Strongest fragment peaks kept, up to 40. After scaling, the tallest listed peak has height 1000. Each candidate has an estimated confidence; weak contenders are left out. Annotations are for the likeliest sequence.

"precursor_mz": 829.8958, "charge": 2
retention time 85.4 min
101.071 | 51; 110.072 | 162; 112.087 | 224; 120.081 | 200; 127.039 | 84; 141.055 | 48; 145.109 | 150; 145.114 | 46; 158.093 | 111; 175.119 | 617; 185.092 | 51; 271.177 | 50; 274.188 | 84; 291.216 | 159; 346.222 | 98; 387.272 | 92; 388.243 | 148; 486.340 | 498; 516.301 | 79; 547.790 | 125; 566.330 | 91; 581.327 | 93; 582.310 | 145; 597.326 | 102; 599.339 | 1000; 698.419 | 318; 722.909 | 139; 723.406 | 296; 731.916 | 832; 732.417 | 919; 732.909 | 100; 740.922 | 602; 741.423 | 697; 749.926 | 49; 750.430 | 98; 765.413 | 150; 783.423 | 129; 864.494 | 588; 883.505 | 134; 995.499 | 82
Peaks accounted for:
ion	m/z
y1 +R	175.119
y3 +VL	387.272
y4 +V	486.340
y6 +PD	698.419
b2 +[iTRAQ4plex]-SR	388.243
b3 +Q	516.301
y1-17	158.093
y2-17	271.177
y8-98	864.494
b4-98	599.339
immonium Q	101.071
immonium R-17	112.087
whole tag	145.109
Assignment: [iTRAQ4plex]-SRQT[Phospho]PS[Phospho]PDVVLR
How sure: confident, 99%
PTMs: an iTRAQ 4-plex tag on the N-terminus, phosphorylation on T4 and phosphorylation on S6
Elemental formula: C61[13C]3H113N20[15N]O26P2
Matched intensity: 41%
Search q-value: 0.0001
Protein match: LIM and calponin homology domains-containing protein 1 (Limch1, Q3UH68)
Protein positions: 212-223
Organism: Mus musculus

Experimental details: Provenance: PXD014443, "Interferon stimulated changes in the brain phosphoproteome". Taxonomy: Mus musculus. Proteolytic enzyme: trypsin. The measurements were made on Q Exactive.